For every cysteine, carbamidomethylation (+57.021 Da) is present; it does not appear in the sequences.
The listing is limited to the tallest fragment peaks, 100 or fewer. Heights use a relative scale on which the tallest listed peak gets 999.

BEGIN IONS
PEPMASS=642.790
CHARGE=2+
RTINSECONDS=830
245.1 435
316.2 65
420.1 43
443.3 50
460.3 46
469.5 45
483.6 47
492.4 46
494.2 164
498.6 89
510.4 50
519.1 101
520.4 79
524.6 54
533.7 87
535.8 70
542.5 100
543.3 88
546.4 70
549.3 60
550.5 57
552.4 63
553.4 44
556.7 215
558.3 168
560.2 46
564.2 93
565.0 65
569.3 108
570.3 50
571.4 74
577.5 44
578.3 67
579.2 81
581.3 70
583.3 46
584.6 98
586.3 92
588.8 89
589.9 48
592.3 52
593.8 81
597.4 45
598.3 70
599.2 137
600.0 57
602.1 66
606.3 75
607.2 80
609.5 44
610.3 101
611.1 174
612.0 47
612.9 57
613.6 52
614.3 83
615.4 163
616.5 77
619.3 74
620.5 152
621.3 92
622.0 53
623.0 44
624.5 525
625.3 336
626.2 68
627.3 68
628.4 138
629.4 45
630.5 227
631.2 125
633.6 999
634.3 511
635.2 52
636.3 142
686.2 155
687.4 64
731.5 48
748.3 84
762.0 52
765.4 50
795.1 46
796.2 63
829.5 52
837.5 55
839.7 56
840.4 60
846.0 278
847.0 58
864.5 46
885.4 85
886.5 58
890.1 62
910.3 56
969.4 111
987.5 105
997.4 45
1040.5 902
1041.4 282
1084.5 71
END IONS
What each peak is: 245.1 (y2); 316.2 (y3); 569.3 (b12(2+)); 581.3 (b6-H2O); 586.3 (y12(2+)); 599.2 (b6); 600.0 (b6 isotope); 633.6 (precursor-H2O(2+)); 686.2 (y7); 687.4 (y7 isotope); 840.4 (b9); 910.3 (y9); 969.4 (b10); 997.4 (y10); 1040.5 (b11); 1041.4 (b11 isotope); 1084.5 (y11)
Candidate: LSSSSHPGSEAPE
Certainty: confident
Modifications: none
Formula: C52H81N15O23
Theoretical neutral mass: 1283.5630 Da
Cleavages seen: 9 of 12
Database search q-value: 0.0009
Cleavage: one end was not made by the enzyme
Order taken from the database: S5-H6, P7-S9

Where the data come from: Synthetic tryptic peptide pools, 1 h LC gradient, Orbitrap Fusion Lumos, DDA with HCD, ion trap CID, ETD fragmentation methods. Sample conditions: run type: standard; material: synthetic tryptic peptide pool. Fragmentation used: CID. Fragment m/z values are accurate only to about 0.5. These are synthetic peptides, not a digest.